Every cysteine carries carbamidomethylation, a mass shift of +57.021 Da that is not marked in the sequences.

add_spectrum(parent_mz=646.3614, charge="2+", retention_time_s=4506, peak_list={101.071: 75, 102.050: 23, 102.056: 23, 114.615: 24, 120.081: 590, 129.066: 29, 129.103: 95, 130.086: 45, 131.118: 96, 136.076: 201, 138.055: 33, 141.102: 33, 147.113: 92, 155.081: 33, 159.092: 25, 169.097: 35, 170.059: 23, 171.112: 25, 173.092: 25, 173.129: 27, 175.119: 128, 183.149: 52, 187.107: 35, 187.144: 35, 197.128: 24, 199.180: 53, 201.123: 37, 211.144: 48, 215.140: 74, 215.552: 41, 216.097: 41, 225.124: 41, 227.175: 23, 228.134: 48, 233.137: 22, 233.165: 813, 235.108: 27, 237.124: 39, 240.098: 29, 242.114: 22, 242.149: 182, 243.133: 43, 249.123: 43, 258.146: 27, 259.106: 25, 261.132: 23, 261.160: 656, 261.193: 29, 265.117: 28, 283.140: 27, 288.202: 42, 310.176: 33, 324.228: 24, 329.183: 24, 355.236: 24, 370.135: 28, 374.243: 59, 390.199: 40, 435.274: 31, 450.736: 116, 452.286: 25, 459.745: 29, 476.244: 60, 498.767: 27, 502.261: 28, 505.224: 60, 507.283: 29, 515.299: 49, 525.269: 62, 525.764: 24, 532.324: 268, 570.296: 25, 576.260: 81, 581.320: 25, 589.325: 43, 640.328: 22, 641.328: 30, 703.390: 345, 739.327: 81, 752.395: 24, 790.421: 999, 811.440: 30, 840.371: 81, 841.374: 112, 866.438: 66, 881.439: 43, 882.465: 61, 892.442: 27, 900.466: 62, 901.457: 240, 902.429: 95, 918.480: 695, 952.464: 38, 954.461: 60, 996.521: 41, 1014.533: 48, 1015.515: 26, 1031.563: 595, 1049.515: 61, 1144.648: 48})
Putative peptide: FLLQSGNPFLR [very high, 99%]
Mods: none; Chemical formula: C61H94N16O15; Calculated monoisotopic mass: 1290.7085 Da; Precursor error: -0.2 ppm; Explained intensity: 67%; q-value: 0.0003; Source protein: Outer membrane protein beta-barrel domain-containing protein (PBR_2786, D8DZ73); Measured neutral mass: 1290.708 Da; Stretches of unproven order: G6-N7
Peaks accounted for: 101.071 = imm. Q | 120.081 = imm. F | 175.119 = y1 | 199.180 = LL-CO internal | 216.097 = QS internal | 227.175 = LL internal | 233.165 = a2 | 242.149 = LQ internal | 259.106 = SGN internal | 261.160 = b2 | 288.202 = y2 | 329.183 = LQS internal | 355.236 = LLQ internal | 374.243 = b3 | 435.274 = y3 | 450.736 = y8-H2O++ | 459.745 = y8++ | 507.283 = y9-H2O++ | 515.299 = y4-NH3 | 532.324 = y4 | 703.390 = y6 | 790.421 = y7 | 900.466 = y8-H2O | 901.457 = y8-NH3 | 918.480 = y8 | 1014.533 = y9-NH3 | 1031.563 = y9 | 1144.648 = y10

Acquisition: Species sampled: Segatella baroniae B14. Sample details: strain: B14; material: cells; medium: M2-B. The proteins underwent trypsin digestion. MS/MS on Q Exactive HF, fragmentation by HCD.